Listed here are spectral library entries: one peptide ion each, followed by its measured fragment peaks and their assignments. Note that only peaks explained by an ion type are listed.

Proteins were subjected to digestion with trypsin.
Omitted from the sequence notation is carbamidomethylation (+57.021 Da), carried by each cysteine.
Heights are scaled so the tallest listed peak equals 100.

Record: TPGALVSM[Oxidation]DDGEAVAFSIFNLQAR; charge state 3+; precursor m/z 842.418
102.055 = 11 <immonium E>, 120.081 = 39 <immonium F>, 171.112 = 12 <a2>,
173.128 = 8 <internal SI-28>, 175.119 = 23 <y1>, 187.071 = 16 <internal GE>,
201.123 = 8 <internal SI>, 246.155 = 15 <y2>, 258.108 = 9 <internal GEA>,
374.214 = 17 <y3>, 375.203 = 10 <internal IFN>, 440.250 = 11 <b5>,
487.298 = 13 <y4>, 521.306 = 10 <b6-18>, 539.318 = 42 <b6>,
601.341 = 33 <y5>, 748.408 = 100 <y6>, 861.492 = 37 <y7>,
948.524 = 71 <y8>, 1003.436 = 19 <b10>, 1060.455 = 13 <b11>,
1095.590 = 70 <y9>, 1149.610 = 7 <y10-17>, 1166.628 = 55 <y10>,
1189.503 = 31 <b12>, 1242.526 = 12 <b13-18>, 1260.540 = 51 <b13>,
1265.705 = 9 <y11>
Confidence in the match: 98%

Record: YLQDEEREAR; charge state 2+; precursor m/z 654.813
101.071 = 10 <immonium Q>, 112.087 = 4 <immonium R-17>, 136.076 = 48 <immonium Y>,
175.119 = 39 <y1>, 242.150 = 2 <internal LQ>, 244.094 = 2 <internal QD>,
246.156 = 100 <y2>, 249.159 = 64 <a2>, 277.154 = 18 <b2>,
330.674 = 12 <y5^2>, 375.198 = 12 <y3>, 386.191 = 4 <y6-18^2>,
395.195 = 75 <y6^2>, 405.213 = 4 <b3>, 444.198 = 3 <y7-17^2>,
452.709 = 4 <y7^2>, 507.734 = 4 <y8-18^2>, 508.225 = 8 <y8-17^2>,
514.270 = 3 <y4-17>, 516.738 = 12 <y8^2>, 531.298 = 13 <y4>,
573.280 = 20 <y9^2>, 643.316 = 4 <y5-17>, 645.804 = 11 <precursor-18^2>,
646.298 = 23 <precursor-17^2>, 660.341 = 4 <y5>, 772.357 = 7 <y6-17>,
789.383 = 4 <y6>, 887.384 = 29 <y7-17>, 934.425 = 3 <b7>,
1015.443 = 32 <y8-17>, 1032.471 = 4 <y8>, 1035.471 = 31 <a8>,
1063.467 = 49 <b8>, 1106.510 = 14 <a9>, 1128.528 = 8 <y9-17>,
1134.507 = 16 <b9>
Confidence in the match: 99%

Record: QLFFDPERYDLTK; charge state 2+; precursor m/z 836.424
101.071 = 11 <a1>, 120.081 = 79 <immonium F>, 129.102 = 60 <y1-18>,
130.086 = 31 <y1-17>, 136.076 = 93 <immonium Y>, 147.113 = 62 <y1>,
201.123 = 43 <internal DL-28>, 214.155 = 69 <a2>, 224.139 = 21 <b2-18>,
229.118 = 11 <internal DL>, 242.150 = 48 <b2>, 248.160 = 29 <y2>,
361.244 = 18 <y3>, 372.191 = 19 <b3-17>, 389.217 = 26 <b3>,
410.170 = 11 <internal FFD>, 511.268 = 21 <y8^2>, 633.301 = 20 <b5-18>,
661.291 = 24 <internal PERYD>, 715.850 = 11 <y11^2>, 827.417 = 29 <precursor-18^2>,
827.913 = 49 <precursor-17^2>, 1021.530 = 100 <y8>, 1136.552 = 16 <y9>,
1283.620 = 19 <y10>, 1294.571 = 15 <b10-17>, 1311.592 = 12 <b10>,
1430.693 = 26 <y11>
Confidence in the match: 99%

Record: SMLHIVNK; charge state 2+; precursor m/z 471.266
110.071 = 64 <immonium H>, 129.102 = 100 <y1-18>, 130.086 = 36 <y1-17>,
147.113 = 47 <y1>, 219.079 = 21 <b2>, 244.129 = 10 <y2-17>,
261.155 = 25 <y2>, 305.686 = 11 <y5^2>, 360.223 = 17 <y3>,
364.233 = 18 <internal LHI>, 441.227 = 8 <a4>, 469.223 = 16 <b4>,
473.308 = 15 <y4>, 554.313 = 8 <a5>, 582.306 = 15 <b5>,
610.366 = 18 <y5>, 681.378 = 10 <b6>, 723.451 = 17 <y6>
Confidence in the match: 99%